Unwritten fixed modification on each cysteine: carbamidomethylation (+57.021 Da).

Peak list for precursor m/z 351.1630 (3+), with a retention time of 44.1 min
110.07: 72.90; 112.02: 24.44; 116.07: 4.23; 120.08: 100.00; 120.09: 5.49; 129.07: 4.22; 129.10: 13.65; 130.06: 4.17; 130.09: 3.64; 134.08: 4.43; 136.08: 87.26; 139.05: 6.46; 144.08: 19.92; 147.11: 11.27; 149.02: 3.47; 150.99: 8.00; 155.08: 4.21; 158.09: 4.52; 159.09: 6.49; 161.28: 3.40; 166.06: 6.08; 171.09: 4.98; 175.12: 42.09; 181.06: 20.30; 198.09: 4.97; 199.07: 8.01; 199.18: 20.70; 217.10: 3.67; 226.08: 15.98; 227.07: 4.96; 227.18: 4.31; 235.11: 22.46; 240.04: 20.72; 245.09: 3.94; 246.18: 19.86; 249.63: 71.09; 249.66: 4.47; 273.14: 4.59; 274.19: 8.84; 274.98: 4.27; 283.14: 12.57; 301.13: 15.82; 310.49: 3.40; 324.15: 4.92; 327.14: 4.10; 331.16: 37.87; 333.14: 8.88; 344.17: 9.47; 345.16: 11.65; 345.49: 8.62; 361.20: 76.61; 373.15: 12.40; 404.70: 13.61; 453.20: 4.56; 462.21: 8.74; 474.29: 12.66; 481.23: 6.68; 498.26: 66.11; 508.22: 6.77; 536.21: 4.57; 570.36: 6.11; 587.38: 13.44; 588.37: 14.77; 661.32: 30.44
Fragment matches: 175.12 = y1 | 361.20 = y2 | 498.26 = y3 | 249.63 = y3^2 | 661.32 = y4 | 331.16 = y4^2 | 404.70 = y5^2 | 462.21 = y6^2 | 158.09 = y1-NH3 | 344.17 = y2-NH3 | 481.23 = y3-NH3 | 453.20 = y6-H2O^2 | 226.08 = b2-H2O | 227.07 = b2-NH3 | 373.15 = b3-H2O | 536.21 = b4-H2O | 345.16 = precursor-H2O^3 | 345.49 = precursor-NH3^3 | 273.14 = YH-CO internal | 301.13 = YH internal | 324.15 = HW internal | 110.07 = imm(H) | 120.08 = imm(F) | 136.08 = imm(Y) | 159.09 = imm(W)
Candidate peptides:
1) QDFYHWR, probability 0.99
Formula: C50H62N14O12
Mass error: +0.0 ppm
Share of listed intensity explained: 67%
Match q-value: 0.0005
Protein match: Arachidonate 12-lipoxygenase, 12R-type (ALOX12B, O75342)
Protein positions: 141-147
Taxon: Homo sapiens
Measured neutral mass: 1050.467 Da
Order taken from the database: none

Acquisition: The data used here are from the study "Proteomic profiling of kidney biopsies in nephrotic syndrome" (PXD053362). Sample source (organism): Homo sapiens. Sample conditions: material: laser-microdissected kidney biopsy tissue (FFPE); clinical group: idiopathic nephrotic syndrome. Proteolytic enzyme: trypsin. The mass spectrometer used was Orbitrap Exploris 480, with HCD as the fragmentation method.